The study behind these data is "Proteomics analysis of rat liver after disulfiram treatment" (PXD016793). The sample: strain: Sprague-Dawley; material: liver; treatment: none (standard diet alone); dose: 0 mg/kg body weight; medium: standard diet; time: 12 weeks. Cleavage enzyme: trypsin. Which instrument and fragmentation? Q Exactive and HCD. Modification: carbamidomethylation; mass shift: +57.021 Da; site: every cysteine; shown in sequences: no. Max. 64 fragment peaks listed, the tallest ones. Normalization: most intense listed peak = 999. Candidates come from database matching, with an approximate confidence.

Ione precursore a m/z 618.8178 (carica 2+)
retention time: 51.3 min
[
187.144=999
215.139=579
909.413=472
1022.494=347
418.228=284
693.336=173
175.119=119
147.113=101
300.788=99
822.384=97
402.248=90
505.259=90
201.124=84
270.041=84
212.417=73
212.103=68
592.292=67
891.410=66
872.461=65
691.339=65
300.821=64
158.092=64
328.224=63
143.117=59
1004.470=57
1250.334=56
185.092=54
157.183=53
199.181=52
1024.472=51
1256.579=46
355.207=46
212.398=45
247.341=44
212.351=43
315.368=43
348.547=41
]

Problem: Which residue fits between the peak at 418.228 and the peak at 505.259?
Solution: Delta = 87.031; match: serine (S) (residue mass 87.032).

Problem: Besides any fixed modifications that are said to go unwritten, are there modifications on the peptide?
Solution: Modifications to report: none.

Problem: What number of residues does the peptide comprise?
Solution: 12 residues in total.

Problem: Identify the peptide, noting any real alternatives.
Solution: TLLSETSSPSSK
Confidence: confident
Runners-up: -

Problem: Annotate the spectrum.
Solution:
m/z 147.113: y_1
m/z 185.092: int SP
m/z 187.144: a_2
m/z 201.124: int LS
m/z 215.139: b_2
m/z 328.224: b_3
m/z 418.228: y_4
m/z 505.259: y_5
m/z 592.292: y_6
m/z 693.336: y_7
m/z 822.384: y_8
m/z 891.410: y_9-H2O
m/z 909.413: y_9
m/z 1004.470: y_10-H2O
m/z 1022.494: y_10

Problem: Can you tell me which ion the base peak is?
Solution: The signal at m/z 187.144 corresponds to a_2, namely the first 2 residues (TL), charge 1+, minus CO.

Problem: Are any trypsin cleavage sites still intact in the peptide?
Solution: None.

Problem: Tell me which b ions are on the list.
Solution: b2 and b3.

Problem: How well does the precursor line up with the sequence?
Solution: The m/z should be 618.8195 in theory, so the error is -2.8 ppm.